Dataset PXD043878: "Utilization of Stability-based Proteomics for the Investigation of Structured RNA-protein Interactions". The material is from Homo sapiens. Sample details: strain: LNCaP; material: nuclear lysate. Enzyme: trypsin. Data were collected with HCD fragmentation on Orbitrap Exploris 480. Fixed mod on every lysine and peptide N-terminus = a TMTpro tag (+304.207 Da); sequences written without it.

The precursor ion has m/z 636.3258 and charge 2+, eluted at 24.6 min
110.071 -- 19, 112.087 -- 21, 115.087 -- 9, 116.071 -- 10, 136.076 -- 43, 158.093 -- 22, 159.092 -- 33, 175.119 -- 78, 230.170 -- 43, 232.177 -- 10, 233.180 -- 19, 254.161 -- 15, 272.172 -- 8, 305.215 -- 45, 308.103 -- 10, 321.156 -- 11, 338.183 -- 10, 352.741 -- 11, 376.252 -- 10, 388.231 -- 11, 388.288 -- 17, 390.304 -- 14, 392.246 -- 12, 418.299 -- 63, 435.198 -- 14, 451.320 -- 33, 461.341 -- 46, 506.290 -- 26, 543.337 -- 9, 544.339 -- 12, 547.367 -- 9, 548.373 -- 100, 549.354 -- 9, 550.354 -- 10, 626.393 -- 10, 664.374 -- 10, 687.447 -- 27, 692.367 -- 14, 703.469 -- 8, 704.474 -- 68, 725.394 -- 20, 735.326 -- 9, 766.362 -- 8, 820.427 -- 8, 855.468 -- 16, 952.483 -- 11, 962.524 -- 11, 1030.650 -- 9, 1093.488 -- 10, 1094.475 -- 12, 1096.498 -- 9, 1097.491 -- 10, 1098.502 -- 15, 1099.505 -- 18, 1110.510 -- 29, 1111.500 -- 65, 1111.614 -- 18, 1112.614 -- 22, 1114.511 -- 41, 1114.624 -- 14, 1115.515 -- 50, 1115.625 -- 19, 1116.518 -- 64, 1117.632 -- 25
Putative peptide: SNWQNYR (very strong)
Calculated mass: 1270.6379 Da; Precursor mass error: -0.7 ppm; Explained intensity: 24%; Protein match: Thyroid hormone receptor-associated protein 3 (THRAP3, Q9Y2W1); Position in protein: 109-115; Taxon: Homo sapiens; Neutral mass: 1270.637 Da
Ions assigned: y1 at 175.119; y2 at 338.183; y5 at 766.362; b1 at 392.246; b2 at 506.290; b3 at 692.367; b4 at 820.427; y1-NH3 at 158.093; y2-NH3 at 321.156; y3-NH3 at 435.198; a3 at 664.374; immonium R-NH3 at 112.087; immonium Y at 136.076; immonium W at 159.092; cleaved tag at 305.215